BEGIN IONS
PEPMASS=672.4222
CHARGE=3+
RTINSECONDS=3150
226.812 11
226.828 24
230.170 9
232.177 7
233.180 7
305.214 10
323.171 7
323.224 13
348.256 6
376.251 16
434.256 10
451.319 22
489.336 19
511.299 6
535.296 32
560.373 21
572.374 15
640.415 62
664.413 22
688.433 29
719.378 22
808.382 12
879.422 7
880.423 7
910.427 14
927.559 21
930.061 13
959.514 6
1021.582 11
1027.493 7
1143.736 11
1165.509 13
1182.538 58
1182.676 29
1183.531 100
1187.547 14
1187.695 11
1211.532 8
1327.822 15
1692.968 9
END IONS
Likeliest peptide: (tmtpro)-ALAQPSPYK(tmtpro)K(tmtpro)
How sure: confident
Modifications: a TMTpro tag on the N-terminus, a TMTpro tag on K9 and a TMTpro tag on K10
Monoisotopic mass: 2014.2397 Da
Bond coverage: 6 of 9
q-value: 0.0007
Observed mass: 2014.245 Da
Residues whose order the peaks leave open: P5-S6, P7-K9
Ion assignments:
  451.319 y1
  1143.736 y4
  572.374 y4^2
  1327.822 y6
  664.413 y6^2
  376.251 b1
  489.336 b2
  560.373 b3
  688.433 b4
  348.256 a1
  305.214 intact tag

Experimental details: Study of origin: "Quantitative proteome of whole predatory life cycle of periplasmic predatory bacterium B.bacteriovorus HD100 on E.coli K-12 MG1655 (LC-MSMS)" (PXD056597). Sample origin: Bdellovibrio bacteriovorus HD100. Sample details: strain: HD100 and K-12 MG1655; material: cell pellet; genotype: wild type; medium: Ca/HEPES buffer. Digestion of the proteins employed trypsin. The experiment used Orbitrap Fusion Lumos as its mass spectrometer.